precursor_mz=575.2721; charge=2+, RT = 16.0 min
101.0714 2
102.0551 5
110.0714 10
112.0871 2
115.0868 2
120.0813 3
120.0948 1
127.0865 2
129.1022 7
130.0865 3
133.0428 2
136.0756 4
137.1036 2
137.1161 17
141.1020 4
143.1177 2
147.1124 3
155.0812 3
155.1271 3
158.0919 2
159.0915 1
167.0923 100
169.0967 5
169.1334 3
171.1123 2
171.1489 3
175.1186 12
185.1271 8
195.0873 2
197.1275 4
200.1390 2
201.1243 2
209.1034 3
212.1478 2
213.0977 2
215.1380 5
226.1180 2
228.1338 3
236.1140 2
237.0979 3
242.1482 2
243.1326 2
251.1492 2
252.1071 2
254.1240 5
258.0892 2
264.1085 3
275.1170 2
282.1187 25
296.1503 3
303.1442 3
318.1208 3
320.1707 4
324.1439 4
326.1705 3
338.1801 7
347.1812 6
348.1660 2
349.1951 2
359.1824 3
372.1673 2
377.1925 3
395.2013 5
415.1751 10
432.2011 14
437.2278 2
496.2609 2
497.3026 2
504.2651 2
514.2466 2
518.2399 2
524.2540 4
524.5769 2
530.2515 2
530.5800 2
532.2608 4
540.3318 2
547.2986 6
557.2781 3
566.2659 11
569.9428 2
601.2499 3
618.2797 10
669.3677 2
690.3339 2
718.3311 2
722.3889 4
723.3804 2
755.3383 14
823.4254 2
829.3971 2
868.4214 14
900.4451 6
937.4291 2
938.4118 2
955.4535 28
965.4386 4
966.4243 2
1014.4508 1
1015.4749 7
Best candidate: H(cam)SIHWPC(cam)R
ID confidence: 0.55
Competing matches: (cam)-HSIHWPC(cam)R, probability 0.35
The fragments leave the site open.
Protein's organism: Homo sapiens
Peak assignments under the best match:
175.1186 y1
432.2011 y3
618.2797 y4
755.3383 y5
868.4214 y6
955.4535 y7
282.1187 b2
395.2013 b3
532.2608 b4
158.0919 y1-NH3
318.1208 y2-NH3
415.1751 y3-NH3
601.2499 y4-NH3
264.1085 b2-H2O
377.1925 b3-H2O
514.2466 b4-H2O
167.0923 a1
254.1240 a2
504.2651 a4
566.2659 prec-H2O 2+
201.1243 int(SI)
251.1492 int(IH)
258.0892 int(PC(cam))
296.1503 int(HW-CO)
320.1707 int(SIH-H2O)
324.1439 int(HW)
338.1801 int(SIH)
437.2278 int(IHW)
110.0714 H immonium
112.0871 R-NH3 immonium
133.0428 C(cam) immonium
159.0915 W immonium

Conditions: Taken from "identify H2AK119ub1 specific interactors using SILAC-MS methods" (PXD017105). The sample comes from Homo sapiens. Sample conditions: strain: HEK293T; material: nuclear extract pull-down; extract: mononucleosome pull-down, in-gel digest; bait: H2AK119ub1 mononucleosome and unmodified H2A mononucleosome mixed. The proteins were cleaved with trypsin. Acquisition: HCD on Q Exactive.